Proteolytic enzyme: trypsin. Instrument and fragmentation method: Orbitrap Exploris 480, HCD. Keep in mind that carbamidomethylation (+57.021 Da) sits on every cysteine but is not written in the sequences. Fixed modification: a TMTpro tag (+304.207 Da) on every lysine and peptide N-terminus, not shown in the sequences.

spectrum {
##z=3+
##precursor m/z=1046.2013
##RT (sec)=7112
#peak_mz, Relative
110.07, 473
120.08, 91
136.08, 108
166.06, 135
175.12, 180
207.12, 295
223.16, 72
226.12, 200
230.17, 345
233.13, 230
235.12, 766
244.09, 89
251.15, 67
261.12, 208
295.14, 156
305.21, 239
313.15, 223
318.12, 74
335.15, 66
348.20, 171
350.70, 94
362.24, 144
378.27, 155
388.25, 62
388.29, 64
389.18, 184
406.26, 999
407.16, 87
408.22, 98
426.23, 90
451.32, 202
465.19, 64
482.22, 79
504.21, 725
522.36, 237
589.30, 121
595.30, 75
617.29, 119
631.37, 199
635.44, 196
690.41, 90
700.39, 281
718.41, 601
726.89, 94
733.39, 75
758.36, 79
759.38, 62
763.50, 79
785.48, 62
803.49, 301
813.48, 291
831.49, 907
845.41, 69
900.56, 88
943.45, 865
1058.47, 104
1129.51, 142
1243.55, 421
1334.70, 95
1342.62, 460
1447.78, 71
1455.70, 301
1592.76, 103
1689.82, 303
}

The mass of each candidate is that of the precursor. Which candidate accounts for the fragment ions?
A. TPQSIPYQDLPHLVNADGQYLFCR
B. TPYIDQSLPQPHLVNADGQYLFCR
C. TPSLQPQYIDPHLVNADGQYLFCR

A fits best. Totals of matched b and y ions: 20 for A, 16 for B and 17 for C.

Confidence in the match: secure, 99%
Assignments:
- imm. H, 110.07
- imm. F, 120.08
- imm. Y, 136.08
- y1, 175.12
- internal-PH-CO, 207.12
- internal-HL-CO, 223.16
- internal-PQ, 226.12
- internal-PY-CO, 233.13
- internal-PH, 235.12
- internal-QD, 244.09
- internal-HL, 251.15
- internal-PY, 261.12
- internal-PQS-H2O, 295.14
- intact tag, 305.21
- internal-PQS, 313.15
- y2-NH3, 318.12
- y2, 335.15
- internal-LPH, 348.20
- a1, 378.27
- internal-PYQ, 389.18
- b1, 406.26
- internal-YQD, 407.16
- internal-PQSI, 426.23
- y3-NH3, 465.19
- y3, 482.22
- internal-PYQD, 504.21
- y4, 595.30
- internal-PYQDL, 617.29
- b3, 631.37
- a4, 690.41
- b4-H2O, 700.39
- b4, 718.41
- y5, 758.36
- a5, 803.49
- b5-H2O, 813.48
- b5, 831.49
- y14^2, 845.41
- y7, 943.45
- y8, 1058.47
- y9, 1129.51
- y10, 1243.55
- b9, 1334.70
- y11, 1342.62
- b10, 1447.78
- y12, 1455.70
- y13, 1592.76
- y14, 1689.82